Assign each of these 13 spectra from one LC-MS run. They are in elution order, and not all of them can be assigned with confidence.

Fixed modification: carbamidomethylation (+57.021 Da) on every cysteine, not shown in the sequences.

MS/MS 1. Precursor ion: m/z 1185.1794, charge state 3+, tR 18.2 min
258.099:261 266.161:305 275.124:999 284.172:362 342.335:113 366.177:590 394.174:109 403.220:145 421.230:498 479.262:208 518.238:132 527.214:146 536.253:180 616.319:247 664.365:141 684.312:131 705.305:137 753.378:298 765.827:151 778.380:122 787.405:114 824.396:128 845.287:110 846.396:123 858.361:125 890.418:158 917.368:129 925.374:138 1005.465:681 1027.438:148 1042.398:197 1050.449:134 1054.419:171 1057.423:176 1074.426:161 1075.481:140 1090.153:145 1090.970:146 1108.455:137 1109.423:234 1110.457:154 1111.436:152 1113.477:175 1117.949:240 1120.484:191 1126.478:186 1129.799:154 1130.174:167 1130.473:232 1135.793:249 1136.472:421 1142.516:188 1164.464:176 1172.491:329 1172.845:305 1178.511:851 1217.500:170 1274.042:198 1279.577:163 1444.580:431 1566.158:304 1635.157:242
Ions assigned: 1178.511 -> precursor-NH3^3, 1005.465 -> b8, 366.177 -> b3, 421.230 -> y3, 1136.472 -> y20^2, 284.172 -> y2, 266.161 -> y2-H2O, 753.378 -> b6, 616.319 -> b5, 479.262 -> b4, 1142.516 -> b9, 536.253 -> y4, 1279.577 -> b10, 890.418 -> y7-H2O, 403.220 -> y3-H2O, 518.238 -> y4-H2O
Rank 1: VHELHHHDHHHHHGEGHHSSSSSEDKDHHK isolated at M+3 (90%)
Backbone bonds with an ion: 10 of 29

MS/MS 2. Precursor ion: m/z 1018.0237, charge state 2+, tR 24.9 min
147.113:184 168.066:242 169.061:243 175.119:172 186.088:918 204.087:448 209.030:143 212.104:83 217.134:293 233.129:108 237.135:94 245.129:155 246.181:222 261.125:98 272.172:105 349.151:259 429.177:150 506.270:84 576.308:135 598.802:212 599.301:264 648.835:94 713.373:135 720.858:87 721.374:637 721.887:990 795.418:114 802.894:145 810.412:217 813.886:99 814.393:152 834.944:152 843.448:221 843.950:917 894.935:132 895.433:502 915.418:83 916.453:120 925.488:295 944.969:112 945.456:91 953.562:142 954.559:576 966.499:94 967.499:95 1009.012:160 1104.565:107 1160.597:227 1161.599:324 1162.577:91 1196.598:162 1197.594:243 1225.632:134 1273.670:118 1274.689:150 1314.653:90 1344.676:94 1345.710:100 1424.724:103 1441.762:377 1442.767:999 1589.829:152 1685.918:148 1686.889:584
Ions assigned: 1442.767 -> y14+i, 186.088 -> b2, 843.950 -> y16^2+i, 721.374 -> y14^2, 895.433 -> b17^2+i, 1441.762 -> y14, 1161.599 -> y11+i, 349.151 -> b3, 169.061 -> b2-NH3, 1160.597 -> y11, 246.181 -> y2, 843.448 -> y16^2, 810.412 -> y8, 147.113 -> y1, 1009.012 -> precursor-NH3^2, 834.944 -> y16-NH3^2, 429.177 -> b4-NH3, 1685.918 -> y16, 576.308 -> y6, 894.935 -> b17^2, 916.453 -> y17-NH3^2, 1273.670 -> y12, 1424.724 -> y14-NH3, 967.499 -> y9+i, 966.499 -> y9, 720.858 -> b13-H2O^2
Rank 1: GQYPFPALGHRPHGGTDVK isolated at M+1 (99%)
Backbone bonds with an ion: 10 of 18
From protein: Phospholipase B-like (M513_01416, A0A085NRS0)

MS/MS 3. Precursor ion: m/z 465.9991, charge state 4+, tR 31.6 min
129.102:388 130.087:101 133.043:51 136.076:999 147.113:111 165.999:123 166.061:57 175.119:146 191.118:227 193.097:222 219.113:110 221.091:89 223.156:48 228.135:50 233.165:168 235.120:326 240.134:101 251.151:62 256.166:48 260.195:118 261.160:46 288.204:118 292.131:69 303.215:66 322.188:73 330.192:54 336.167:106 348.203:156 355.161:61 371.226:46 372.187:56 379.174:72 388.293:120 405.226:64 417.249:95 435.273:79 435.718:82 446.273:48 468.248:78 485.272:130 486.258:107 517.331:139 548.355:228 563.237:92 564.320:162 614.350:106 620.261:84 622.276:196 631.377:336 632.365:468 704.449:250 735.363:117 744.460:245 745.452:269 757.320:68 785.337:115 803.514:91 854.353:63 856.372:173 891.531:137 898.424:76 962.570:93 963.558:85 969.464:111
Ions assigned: 136.076 -> Imm-Y, 129.102 -> y1-H2O, 631.377 -> y5, 744.460 -> y6, 622.276 -> internal-PHLGCG, 348.203 -> b3, 517.331 -> y4, 891.531 -> y7, 485.272 -> internal-INEK, 388.293 -> y3, 260.195 -> y2, 735.363 -> b7, 969.464 -> b9, 147.113 -> y1, 614.350 -> y5-NH3, 130.087 -> y1-NH3, 962.570 -> y8, 898.424 -> b8, 292.131 -> internal-GYA, 405.226 -> internal-PHLG, 372.187 -> internal-NEK, 330.192 -> b3-H2O, 133.043 -> Imm-C(cam), 446.273 -> y7^2, 371.226 -> internal-EKL
Rank 1: LPHLGCGYAFINEKLK isolated at M+1 (99%)
Backbone bonds with an ion: 10 of 15

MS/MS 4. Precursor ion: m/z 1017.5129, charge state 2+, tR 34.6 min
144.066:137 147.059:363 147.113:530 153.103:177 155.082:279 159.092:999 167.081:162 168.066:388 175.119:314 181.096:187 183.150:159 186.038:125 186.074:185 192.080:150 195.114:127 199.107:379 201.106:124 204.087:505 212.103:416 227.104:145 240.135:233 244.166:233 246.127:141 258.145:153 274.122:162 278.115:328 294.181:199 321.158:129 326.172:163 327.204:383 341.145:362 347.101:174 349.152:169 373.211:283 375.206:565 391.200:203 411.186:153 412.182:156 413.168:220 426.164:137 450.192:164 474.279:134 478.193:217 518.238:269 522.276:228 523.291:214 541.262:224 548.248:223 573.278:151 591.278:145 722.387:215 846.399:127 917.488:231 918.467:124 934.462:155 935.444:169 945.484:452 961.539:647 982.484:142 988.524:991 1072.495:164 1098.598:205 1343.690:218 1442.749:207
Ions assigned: 961.539 -> y8, 147.113 -> y1, 327.204 -> internal-IVN, 278.115 -> b3, 1343.690 -> y11, 478.193 -> b5, 523.291 -> y4, 1442.749 -> y12, 1098.598 -> y9, 294.181 -> y2, 935.444 -> b9, 349.152 -> b4, 1072.495 -> b10, 326.172 -> internal-PEV, 573.278 -> b6-H2O, 591.278 -> b6, 321.158 -> a4
Rank 1: GGYAEIVNMHPEVLTQFK isolated at M+1 (99%)
Backbone bonds with an ion: 10 of 17
From protein: alanine transaminase (M513_07294, A0A085M3H1)

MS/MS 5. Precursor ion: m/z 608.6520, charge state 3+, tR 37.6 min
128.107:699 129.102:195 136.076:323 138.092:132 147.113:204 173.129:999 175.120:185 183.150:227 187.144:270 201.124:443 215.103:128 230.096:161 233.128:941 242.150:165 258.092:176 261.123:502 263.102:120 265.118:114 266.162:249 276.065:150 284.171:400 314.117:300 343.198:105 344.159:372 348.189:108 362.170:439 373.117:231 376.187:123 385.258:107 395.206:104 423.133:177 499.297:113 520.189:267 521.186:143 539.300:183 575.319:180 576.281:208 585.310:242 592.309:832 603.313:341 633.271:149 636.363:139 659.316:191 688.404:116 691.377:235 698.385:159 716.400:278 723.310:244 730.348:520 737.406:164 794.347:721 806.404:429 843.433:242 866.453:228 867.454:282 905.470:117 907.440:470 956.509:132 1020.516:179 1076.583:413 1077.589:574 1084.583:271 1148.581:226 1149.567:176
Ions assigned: 173.129 -> a2, 794.347 -> y6, 730.348 -> y6-CH4SO, 907.440 -> y7, 201.124 -> b2, 362.170 -> internal-TPY, 284.171 -> y2, 344.159 -> internal-TPY-H2O, 603.313 -> internal-PYTLGA, 136.076 -> Imm-Y, 1084.583 -> y10-CH4SO, 266.162 -> y2-H2O, 723.310 -> y5, 843.433 -> y7-CH4SO, 1148.581 -> y10, 576.281 -> y4, 147.113 -> y1, 129.102 -> y1-H2O, 659.316 -> y5-CH4SO, 1020.516 -> y8, 242.150 -> internal-LGA, 343.198 -> internal-TLGA, 395.206 -> y3-H2O
Rank 1: VTPYTLGALIAM[+15.9949]YEHK isolated at M+1 (99%)
Backbone bonds with an ion: 9 of 15
From protein: Glucose-6-phosphate isomerase (M513_06373, A0A085M671)

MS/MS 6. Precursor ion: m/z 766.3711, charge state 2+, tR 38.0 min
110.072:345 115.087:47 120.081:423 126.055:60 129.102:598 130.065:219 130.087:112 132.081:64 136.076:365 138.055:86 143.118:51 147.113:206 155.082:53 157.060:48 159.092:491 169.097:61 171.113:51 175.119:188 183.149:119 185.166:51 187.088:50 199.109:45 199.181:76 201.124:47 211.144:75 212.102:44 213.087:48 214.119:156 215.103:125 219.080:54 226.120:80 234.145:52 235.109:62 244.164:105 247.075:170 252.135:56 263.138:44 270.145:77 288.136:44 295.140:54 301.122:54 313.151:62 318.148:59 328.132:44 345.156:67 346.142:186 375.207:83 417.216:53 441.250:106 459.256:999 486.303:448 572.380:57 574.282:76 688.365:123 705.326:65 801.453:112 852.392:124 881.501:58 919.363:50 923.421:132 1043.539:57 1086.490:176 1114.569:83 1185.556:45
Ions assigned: 459.256 -> y5, 129.102 -> y1-H2O, 120.081 -> Imm-F, 136.076 -> Imm-Y, 147.113 -> y1, 1086.490 -> y10, 214.119 -> b2, 923.421 -> y9, 852.392 -> y8, 130.087 -> y1-NH3, 441.250 -> y5-H2O, 226.120 -> internal-PGA, 574.282 -> y6, 345.156 -> b3, 705.326 -> y7, 313.151 -> internal-PGAS, 234.145 -> y2, 1185.556 -> y11, 328.132 -> b3-NH3
Rank 1: VNMVYAFMDPGASK isolated at M+2 (55%); VN[+0.9840]MVYAFMDPGASK isolated at M+1 (35%)
The 1 Da shift has two readings: isotope or deamidation.
From protein: Major sperm protein (M513_10779, A0A085MYI8)

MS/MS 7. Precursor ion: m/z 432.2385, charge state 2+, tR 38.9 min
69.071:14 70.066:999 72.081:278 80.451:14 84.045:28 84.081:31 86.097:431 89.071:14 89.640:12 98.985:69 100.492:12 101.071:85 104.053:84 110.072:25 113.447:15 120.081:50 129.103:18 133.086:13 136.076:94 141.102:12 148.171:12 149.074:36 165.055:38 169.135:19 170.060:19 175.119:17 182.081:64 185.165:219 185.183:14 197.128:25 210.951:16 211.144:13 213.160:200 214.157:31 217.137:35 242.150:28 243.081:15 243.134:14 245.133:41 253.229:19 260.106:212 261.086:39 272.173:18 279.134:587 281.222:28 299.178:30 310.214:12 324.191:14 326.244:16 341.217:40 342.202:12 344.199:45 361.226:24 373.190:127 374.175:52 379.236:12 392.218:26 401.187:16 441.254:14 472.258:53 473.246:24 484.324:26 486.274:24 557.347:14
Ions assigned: 70.066 -> Imm-P, 279.134 -> y2, 86.097 -> Imm-L/I, 72.081 -> Imm-V, 185.165 -> a2, 260.106 -> internal-MQ, 213.160 -> b2, 373.190 -> internal-LMQ, 136.076 -> Imm-Y, 101.071 -> Imm-Q, 104.053 -> Imm-M, 182.081 -> y1, 472.258 -> b4, 344.199 -> b3, 245.133 -> internal-LM, 217.137 -> internal-LM-CO, 214.157 -> internal-QL-CO, 84.045 -> Imm-Q-NH3, 242.150 -> internal-QL, 392.218 -> y3, 486.274 -> internal-LMQL, 211.144 -> internal-LP
Rank 1: VLMQLPY (85%)
Backbone bonds with an ion: 5 of 6

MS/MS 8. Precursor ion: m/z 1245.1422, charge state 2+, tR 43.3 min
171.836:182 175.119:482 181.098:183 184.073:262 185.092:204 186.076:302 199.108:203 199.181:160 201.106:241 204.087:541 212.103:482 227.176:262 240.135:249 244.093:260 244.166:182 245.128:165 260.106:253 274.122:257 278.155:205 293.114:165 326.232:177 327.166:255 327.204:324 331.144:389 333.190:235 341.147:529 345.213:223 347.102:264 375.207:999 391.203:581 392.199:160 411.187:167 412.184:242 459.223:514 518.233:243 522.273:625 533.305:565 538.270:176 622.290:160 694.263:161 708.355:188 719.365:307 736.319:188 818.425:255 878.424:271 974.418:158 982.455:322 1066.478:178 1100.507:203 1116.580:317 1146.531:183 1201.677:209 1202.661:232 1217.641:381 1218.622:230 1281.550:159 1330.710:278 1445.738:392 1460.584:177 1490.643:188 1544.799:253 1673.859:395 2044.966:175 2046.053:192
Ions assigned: 533.305 -> y5, 175.119 -> y1, 1673.859 -> y16, 1445.738 -> y14, 331.144 -> b3, 1217.641 -> y12, 1116.580 -> y11, 719.365 -> y7, 1330.710 -> y13, 818.425 -> y8, 1544.799 -> y15, 260.106 -> b2, 333.190 -> y3
Rank 1: VCAINSGIEVDITGQIVADSIGTR isolated at M+1 (90%); VCAIN[+0.9840]SGIEVDITGQIVADSIGTR (5%)
The 1 Da shift has two readings: isotope or deamidation.
Backbone bonds with an ion: 13 of 23
From protein: Uncharacterized protein (M513_01126, A0A085MKZ7)

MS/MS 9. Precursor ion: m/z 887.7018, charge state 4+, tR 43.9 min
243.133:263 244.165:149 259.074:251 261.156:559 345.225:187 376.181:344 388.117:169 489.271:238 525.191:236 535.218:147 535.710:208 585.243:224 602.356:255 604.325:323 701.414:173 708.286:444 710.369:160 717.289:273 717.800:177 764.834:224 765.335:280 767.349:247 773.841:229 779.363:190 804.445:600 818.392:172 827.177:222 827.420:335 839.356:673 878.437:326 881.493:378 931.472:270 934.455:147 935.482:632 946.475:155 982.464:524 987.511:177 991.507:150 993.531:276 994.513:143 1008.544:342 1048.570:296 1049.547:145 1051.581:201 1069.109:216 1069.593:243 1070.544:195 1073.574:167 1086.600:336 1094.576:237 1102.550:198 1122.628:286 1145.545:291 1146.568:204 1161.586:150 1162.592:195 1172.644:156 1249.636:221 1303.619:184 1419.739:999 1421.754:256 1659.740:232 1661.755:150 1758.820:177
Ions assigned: 1419.739 -> y12, 261.156 -> y2, 376.181 -> y3, 604.325 -> y10^2, 993.531 -> y8, 243.133 -> b2, 602.356 -> y5, 489.271 -> y4, 1094.576 -> y9, 1069.109 -> y18^2, 701.414 -> y6, 710.369 -> y12^2, 1161.586 -> b20-H2O^2
Rank 1: EIPCESDELTHVYTLIVKPDLTYEVLIDNK isolated at M+1 (90%)
Backbone bonds with an ion: 11 of 29
From protein: Calreticulin (M513_10576, A0A085LUB9)

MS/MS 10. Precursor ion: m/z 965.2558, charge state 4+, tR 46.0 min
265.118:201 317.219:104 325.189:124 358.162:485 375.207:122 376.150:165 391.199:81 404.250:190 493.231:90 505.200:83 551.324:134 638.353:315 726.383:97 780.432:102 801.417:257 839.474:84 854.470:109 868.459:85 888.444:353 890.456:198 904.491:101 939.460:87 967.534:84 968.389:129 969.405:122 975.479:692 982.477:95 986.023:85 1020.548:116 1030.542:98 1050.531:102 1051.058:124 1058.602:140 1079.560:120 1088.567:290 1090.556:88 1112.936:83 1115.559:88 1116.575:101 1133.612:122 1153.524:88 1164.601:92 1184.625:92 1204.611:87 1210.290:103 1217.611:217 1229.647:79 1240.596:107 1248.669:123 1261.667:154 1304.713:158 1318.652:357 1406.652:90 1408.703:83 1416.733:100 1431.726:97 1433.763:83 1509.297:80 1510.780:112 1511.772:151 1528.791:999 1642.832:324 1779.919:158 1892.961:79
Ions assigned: 1528.791 -> y14, 975.479 -> y9, 358.162 -> b3, 1318.652 -> y12, 888.444 -> y8, 1642.832 -> y15, 638.353 -> y6, 1088.567 -> y10, 801.417 -> y7, 1217.611 -> y11, 265.118 -> internal-YT, 890.456 -> y16^2, 404.250 -> y4, 1304.713 -> y23^2, 1779.919 -> y16, 1511.772 -> y14-NH3, 551.324 -> y5, 325.189 -> internal-NPL, 1510.780 -> y14-H2O, 317.219 -> y3, 1416.733 -> y25^2, 1030.542 -> b18-NH3^2, 1431.726 -> y13, 1164.601 -> b20^2, 1204.611 -> b21-NH3^2, 391.199 -> internal-TFAA, 1892.961 -> y17
Rank 1: VEEYTFAALSHLQFITLLHNPLTELSSYSFSGLK isolated at M+2 (98%)
Backbone bonds with an ion: 18 of 33
From protein: Leucine Rich repeat-containing domain protein (M513_03525, A0A085NP80)

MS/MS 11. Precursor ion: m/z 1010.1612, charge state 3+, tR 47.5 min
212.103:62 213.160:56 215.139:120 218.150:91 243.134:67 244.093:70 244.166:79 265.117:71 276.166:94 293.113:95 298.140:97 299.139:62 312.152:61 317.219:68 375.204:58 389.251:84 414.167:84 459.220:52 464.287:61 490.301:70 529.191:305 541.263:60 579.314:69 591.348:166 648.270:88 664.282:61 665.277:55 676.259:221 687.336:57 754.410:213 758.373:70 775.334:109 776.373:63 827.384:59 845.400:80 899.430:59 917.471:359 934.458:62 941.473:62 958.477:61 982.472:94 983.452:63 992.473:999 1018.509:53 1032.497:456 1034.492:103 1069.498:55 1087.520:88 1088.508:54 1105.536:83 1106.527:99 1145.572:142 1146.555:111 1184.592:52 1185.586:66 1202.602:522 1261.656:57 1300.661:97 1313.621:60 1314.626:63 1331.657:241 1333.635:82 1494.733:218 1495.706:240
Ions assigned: 1202.602 -> y10, 1032.497 -> y8, 917.471 -> y7, 1331.657 -> y11, 1494.733 -> y12, 754.410 -> y6, 591.348 -> y5, 1145.572 -> y9, 215.139 -> b2, 293.113 -> internal-YE, 276.166 -> y2, 1087.520 -> b11-H2O, 389.251 -> y3, 1105.536 -> b11, 1333.635 -> b13, 845.400 -> b9-H2O, 265.117 -> internal-YT, 490.301 -> y4, 758.373 -> b8-H2O, 243.134 -> internal-IE, 1185.586 -> y10-NH3, 1314.626 -> y11-NH3, 776.373 -> b8, 958.477 -> b10-H2O, 1313.621 -> y11-H2O, 687.336 -> b7-H2O, 1088.508 -> b11-NH3, 1184.592 -> y10-H2O
Rank 1: TLSSSTQASIEIDSLYEGIDYYTTITR isolated at M+1 (99%)
Backbone bonds with an ion: 15 of 26
From protein: Chaperone protein DnaK (M513_02876, A0A085MFV2)

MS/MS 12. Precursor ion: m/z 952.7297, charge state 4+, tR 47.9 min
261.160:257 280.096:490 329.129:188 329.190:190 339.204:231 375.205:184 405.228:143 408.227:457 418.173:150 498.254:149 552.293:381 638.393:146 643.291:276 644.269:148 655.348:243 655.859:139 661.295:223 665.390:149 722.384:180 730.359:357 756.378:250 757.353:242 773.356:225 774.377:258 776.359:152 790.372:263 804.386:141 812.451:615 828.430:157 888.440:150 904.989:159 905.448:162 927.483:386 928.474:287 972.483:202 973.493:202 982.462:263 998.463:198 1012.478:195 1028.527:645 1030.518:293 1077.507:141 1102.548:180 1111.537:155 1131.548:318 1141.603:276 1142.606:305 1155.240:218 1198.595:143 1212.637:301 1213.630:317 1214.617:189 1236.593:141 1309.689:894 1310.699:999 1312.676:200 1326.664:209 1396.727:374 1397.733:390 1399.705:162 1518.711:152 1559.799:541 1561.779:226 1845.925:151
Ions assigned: 1397.733 -> y12, 730.359 -> y6, 1213.630 -> y10, 973.493 -> y8+i, 972.483 -> y8, 329.190 -> y3, 905.448 -> y16-H2O^2
Rank 1: LANLGCATGHPSFVMSTSFSNQTLAQIELWTNPGR isolated at M+2 (45%); LANLGCATGHPSFVMSTSFSN[+0.9840]QTLAQIELWTNPGR isolated at M+1 (5%); LAN[+0.9840]LGCATGHPSFVMSTSFSNQTLAQIELWTNPGR isolated at M+1 (5%)
The 1 Da shift has two readings: isotope or deamidation.

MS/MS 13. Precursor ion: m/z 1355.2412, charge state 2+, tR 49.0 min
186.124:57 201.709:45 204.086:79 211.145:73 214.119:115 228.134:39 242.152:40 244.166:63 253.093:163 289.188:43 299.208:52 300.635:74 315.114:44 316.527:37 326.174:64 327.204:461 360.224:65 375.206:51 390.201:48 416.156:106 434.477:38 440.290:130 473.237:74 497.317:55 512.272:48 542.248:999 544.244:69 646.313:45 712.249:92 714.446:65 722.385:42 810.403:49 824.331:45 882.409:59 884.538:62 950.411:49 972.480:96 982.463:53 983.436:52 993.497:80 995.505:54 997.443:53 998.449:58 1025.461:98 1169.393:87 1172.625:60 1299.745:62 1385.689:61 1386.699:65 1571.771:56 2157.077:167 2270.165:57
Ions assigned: 327.204 -> b3, 2157.077 -> y19, 440.290 -> b4, 214.119 -> b2, 972.480 -> y7, 473.237 -> internal-PDLF, 1386.699 -> y12+i, 1385.689 -> y12, 2270.165 -> y20, 186.124 -> a2, 1571.771 -> y14, 299.208 -> a3, 722.385 -> y5
Rank 1: NVLILPDLFIN[+0.9840]AGGVTVSYFEWLK (85%)
Backbone bonds with an ion: 8 of 23

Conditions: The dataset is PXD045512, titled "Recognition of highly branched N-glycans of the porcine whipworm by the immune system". This one is from Trichuris suis. SDS-PAGE band excised, reduced, alkylated, in-gel trypsin digestion; nano-LC on Acclaim PepMap C18 (25 cm) with acetonitrile/formic acid gradient; Q Exactive HF Orbitrap, positive mode, top-10 HCD data-dependent acquisition. Cleaved with trypsin.